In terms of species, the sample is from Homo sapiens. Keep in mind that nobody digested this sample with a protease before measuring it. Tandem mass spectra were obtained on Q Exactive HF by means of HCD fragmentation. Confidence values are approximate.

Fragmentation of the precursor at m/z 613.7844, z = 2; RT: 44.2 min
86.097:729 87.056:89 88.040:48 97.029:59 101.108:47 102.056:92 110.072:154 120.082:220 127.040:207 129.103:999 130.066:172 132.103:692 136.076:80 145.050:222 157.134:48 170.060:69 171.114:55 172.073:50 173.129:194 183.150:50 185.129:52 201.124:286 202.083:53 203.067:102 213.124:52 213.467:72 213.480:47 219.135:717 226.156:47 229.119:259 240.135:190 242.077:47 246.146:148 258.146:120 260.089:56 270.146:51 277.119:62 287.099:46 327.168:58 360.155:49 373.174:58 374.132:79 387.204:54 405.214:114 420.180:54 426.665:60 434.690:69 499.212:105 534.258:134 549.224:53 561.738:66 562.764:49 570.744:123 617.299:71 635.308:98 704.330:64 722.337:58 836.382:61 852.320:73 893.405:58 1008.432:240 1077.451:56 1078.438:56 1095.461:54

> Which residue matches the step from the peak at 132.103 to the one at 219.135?
The spacing comes out at 87.032. That corresponds to serine (S), residue mass 87.032.

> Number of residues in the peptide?
Number of residues: 11.

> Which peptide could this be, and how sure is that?
  KEFETSNGDSL (secure, 99%)

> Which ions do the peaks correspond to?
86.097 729 immonium L/I
87.056 89 immonium N
88.040 48 immonium D
97.029 59 unknown
101.108 47 a_1
102.056 92 immonium E
110.072 154 unknown
120.082 220 immonium F
127.040 207 unknown
129.103 999 unknown
130.066 172 unknown
132.103 692 y_1
136.076 80 unknown
145.050 222 unknown
157.134 48 unknown
170.060 69 unknown
171.114 55 unknown
172.073 50 int NG
173.129 194 unknown
183.150 50 unknown
185.129 52 unknown
201.124 286 y_2-H2O
202.083 53 int SN
203.067 102 int DS
213.124 52 unknown
213.467 72 unknown
213.480 47 unknown
219.135 717 y_2
226.156 47 unknown
229.119 259 unknown
240.135 190 b_2-H2O
242.077 47 int GDS-H2O
246.146 148 unknown
258.146 120 b_2
260.089 56 int GDS
270.146 51 unknown
277.119 62 int EF
287.099 46 int NGD
327.168 58 unknown
360.155 49 int TSNG
373.174 58 y_4-H2O
374.132 79 int SNGD
387.204 54 b_3-H2O
405.214 114 b_3
420.180 54 unknown
426.665 60 unknown
434.690 69 unknown
499.212 105 unknown
534.258 134 b_4
549.224 53 unknown
561.738 66 unknown
562.764 49 unknown
570.744 123 unknown
617.299 71 b_5-H2O
635.308 98 b_5
704.330 64 b_6-H2O
722.337 58 b_6
836.382 61 b_7
852.320 73 unknown
893.405 58 b_8
1008.432 240 b_9
1077.451 56 b_10-H2O
1078.438 56 b_10-NH3
1095.461 54 b_10